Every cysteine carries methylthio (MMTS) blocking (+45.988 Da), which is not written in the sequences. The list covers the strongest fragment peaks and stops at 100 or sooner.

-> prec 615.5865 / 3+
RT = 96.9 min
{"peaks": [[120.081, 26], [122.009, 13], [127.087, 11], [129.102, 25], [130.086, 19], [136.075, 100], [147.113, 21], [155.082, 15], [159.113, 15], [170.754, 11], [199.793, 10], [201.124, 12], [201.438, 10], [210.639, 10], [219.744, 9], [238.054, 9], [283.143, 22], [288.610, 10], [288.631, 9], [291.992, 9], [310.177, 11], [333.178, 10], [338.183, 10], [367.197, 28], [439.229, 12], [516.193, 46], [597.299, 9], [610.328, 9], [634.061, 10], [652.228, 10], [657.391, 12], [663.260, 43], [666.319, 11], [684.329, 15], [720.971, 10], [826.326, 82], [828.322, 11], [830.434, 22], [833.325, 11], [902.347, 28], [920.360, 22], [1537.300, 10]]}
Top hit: LSHTGTSCSVYFCGYK
Reliability: almost certain
PTMs: only the fixed ones; Elemental formula: C79H117N19O24S4; Precursor error: -1.4 ppm; Share of listed intensity explained: 67%; Bond coverage: 13 of 15; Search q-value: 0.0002; Measured neutral mass: 1843.738 Da; Order not fixed by the main ion series: L1-S2, G5-T6
Peak labels: Imm-Y 136.075; y6 826.326; y4 516.193; y5 663.260; y3 367.197; b9-H2O 902.347; Imm-F 120.081; y1-H2O 129.102; b9 920.360; y1 147.113; y1-NH3 130.086; b7 684.329; b2 201.124; b4 439.229; b7-H2O 666.319; y2 310.177; b8 833.325; b3 338.183; b6 597.299

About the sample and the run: The origin of the sample is Marchantia polymorpha. Enzymatic digestion was performed using trypsin. Instrument: Orbitrap Exploris 480 (fragmentation by HCD).